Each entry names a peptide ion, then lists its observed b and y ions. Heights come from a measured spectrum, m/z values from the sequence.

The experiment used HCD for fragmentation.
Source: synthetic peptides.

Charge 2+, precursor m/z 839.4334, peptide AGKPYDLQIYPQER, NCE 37
175.119 29 y1
257.161 8 b3
304.162 7 y2
354.214 6 b4
432.220 3 y3
517.277 3 b5
529.273 60 y4
632.304 7 b6
692.336 55 y5
711.357 2 y11++
745.388 2 b7
775.404 3 y12++
805.420 47 y6
873.446 3 b8
933.479 40 y7
1046.563 65 y8
1161.590 45 y9
1324.653 25 y10
1421.706 100 y11

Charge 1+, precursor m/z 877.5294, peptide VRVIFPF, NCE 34
256.177 44 b2
263.139 94 y2
355.245 34 b3
410.207 40 y3
468.329 38 b4
615.398 100 b5

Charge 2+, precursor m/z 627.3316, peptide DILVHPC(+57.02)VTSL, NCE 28
110.071 7 imm(H)
132.102 37 y1
219.134 100 y2
229.118 40 b2
320.182 15 y3
342.202 24 b3
418.210 3 b7++
441.271 7 b4
467.744 3 b8++
518.268 7 b9++
561.784 2 b10++
578.330 34 b5
675.382 1 b6
676.333 16 y6
813.392 6 y7
835.413 13 b7
912.461 7 y8
934.482 31 b8
1025.545 20 y9
1035.529 30 b9
1122.561 11 b10

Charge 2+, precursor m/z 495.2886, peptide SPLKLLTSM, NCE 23
150.058 69 y1
185.092 26 b2
237.090 100 y2
298.176 14 b3
338.138 43 y3
377.247 8 b7++
403.246 12 y7++
420.763 22 b8++
426.271 12 b4
451.222 6 y4
451.773 80 y8++
539.355 14 b5
564.306 9 y5
652.439 61 b6
692.401 33 y6
753.487 80 b7
805.485 54 y7
840.519 60 b8
902.538 3 y8

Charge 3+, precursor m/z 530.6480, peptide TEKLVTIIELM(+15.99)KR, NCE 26
175.119 9 y1
231.098 30 b2
282.170 9 y4++
303.214 4 y2
336.700 5 b6++
346.692 10 y5++
359.193 5 b3
393.242 5 b7++
403.234 36 y6++
449.784 4 b8++
450.249 12 y3
459.776 8 y7++
472.277 9 b4
510.300 20 y8++
514.305 5 b9++
559.834 27 y9++
563.333 25 y4
571.345 8 b5
616.376 55 y10++
672.393 27 b6
680.423 100 y11++
692.376 51 y5
744.945 7 y12++
785.477 31 b7
805.460 26 y6
898.561 4 b8
918.544 3 y7
1019.592 3 y8
1027.603 2 b9

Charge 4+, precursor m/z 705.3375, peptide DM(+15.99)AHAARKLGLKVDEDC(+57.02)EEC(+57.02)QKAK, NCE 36
147.113 100 y1
218.150 91 y2
263.070 79 b2
317.671 6 y5++
334.107 16 b3
346.245 51 y3
385.174 6 b7++
449.222 11 b8++
471.166 21 b4
474.303 20 y4
505.764 7 b9++
508.277 11 b14+++
526.729 34 y8++
534.274 10 b10++
542.203 9 b5
551.291 12 b15+++
589.633 21 b16+++
590.816 7 b11++
634.334 71 y5
642.977 7 b17+++
654.864 15 b12++
685.991 11 b18+++
704.398 13 b13++
755.811 10 y12++
761.912 21 b14++
763.377 66 y6
783.395 28 y20+++
826.433 10 b15++
829.081 13 y21+++
852.760 10 y22+++
883.946 22 b16++
892.419 35 y7
897.436 11 b8
1052.450 23 y8
1167.477 10 y9

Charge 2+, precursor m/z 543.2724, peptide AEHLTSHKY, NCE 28
182.081 17 y1
201.087 6 b2
310.176 29 y2
338.146 37 b3
388.688 2 b7++
443.233 96 y7++
447.235 6 y3
451.230 17 b4
452.735 100 b8++
507.754 10 y8++
534.267 56 y4
552.278 6 b5
635.315 33 y5
639.310 6 b6
748.399 37 y6
776.369 12 b7
885.458 12 y7

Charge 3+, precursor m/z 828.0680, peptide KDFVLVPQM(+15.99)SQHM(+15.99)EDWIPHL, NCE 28
132.102 4 y1
244.129 13 b2
269.161 20 y2
366.214 100 y3
391.198 9 b3
479.298 4 y4
490.266 14 b4
603.350 19 b5
665.377 4 y5
702.419 45 b6
890.893 45 y14++
909.446 8 y7
940.427 13 y15++
996.969 7 y16++
1002.453 11 b16++
1058.995 11 b17++
1120.037 4 y18++
1193.541 3 y9

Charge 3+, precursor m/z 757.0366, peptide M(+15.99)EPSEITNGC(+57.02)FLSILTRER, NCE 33
175.119 4 y1
277.085 12 b2
676.361 5 y11++
733.383 8 y12++
783.906 28 y13++
840.448 19 y14++
904.970 14 y15++
948.486 26 y16++
997.012 100 y17++
1061.533 3 y18++